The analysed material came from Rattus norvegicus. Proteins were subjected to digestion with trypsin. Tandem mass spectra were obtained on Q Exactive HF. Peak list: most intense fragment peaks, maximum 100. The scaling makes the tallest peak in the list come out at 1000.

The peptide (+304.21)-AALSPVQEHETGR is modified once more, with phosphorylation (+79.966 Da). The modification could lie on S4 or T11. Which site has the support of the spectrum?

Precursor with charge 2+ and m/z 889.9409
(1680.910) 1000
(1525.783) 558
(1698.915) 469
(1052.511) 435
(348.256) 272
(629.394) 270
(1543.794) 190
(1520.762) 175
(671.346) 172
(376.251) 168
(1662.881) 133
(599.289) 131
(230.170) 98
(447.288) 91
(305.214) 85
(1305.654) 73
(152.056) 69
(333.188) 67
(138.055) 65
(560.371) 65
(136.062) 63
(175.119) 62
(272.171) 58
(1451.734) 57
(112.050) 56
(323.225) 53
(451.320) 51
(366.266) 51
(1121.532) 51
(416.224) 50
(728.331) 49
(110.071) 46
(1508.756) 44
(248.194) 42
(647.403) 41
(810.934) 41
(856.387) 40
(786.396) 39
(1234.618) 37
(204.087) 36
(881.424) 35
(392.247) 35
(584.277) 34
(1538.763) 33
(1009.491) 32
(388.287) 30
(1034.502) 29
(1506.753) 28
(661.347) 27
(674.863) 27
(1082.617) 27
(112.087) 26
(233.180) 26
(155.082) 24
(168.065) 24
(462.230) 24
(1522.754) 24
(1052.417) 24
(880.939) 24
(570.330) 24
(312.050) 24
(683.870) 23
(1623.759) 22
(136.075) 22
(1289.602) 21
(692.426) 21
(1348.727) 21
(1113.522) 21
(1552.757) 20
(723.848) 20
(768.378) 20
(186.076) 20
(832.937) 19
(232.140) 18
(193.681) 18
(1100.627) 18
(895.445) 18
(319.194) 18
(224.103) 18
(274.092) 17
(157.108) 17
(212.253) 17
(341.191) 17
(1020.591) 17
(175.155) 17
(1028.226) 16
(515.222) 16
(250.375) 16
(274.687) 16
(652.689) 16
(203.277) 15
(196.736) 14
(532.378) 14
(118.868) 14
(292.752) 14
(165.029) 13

S4 fits y3 at 333.188, y5 at 599.289 and y9 at 1052.511; the alternative, T11, fails to. Modified at S4: (+304.21)-AALS(+79.97)PVQEHETGR.

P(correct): 0.99
Ions assigned: y1 +R at 175.119, y2 +G at 232.140, y3 +T at 333.188, y4 +E at 462.230, y5 +H at 599.289, y6 +E at 728.331, y7 +Q at 856.387, y9 +PV at 1052.511, b1 +(+304.21)-A at 376.251, b2 +A at 447.288, b3 +L at 560.371, b10^2 at 723.848, y1-H2O at 157.108, y9-H2O at 1034.502, y10-H3PO4 at 1121.532, y11-H3PO4 at 1234.618, y12-H3PO4 at 1305.654, b4-H3PO4 at 629.394, b8-H3PO4 at 1082.617, b10-H3PO4 at 1348.727, b10-H3PO4^2 at 674.863, a1 at 348.256, a3 at 532.378, prec-H2O^2 at 880.939, prec-NH3^2 at 881.424, immonium H at 110.071, immonium R-NH3 at 112.087, intact tag at 305.214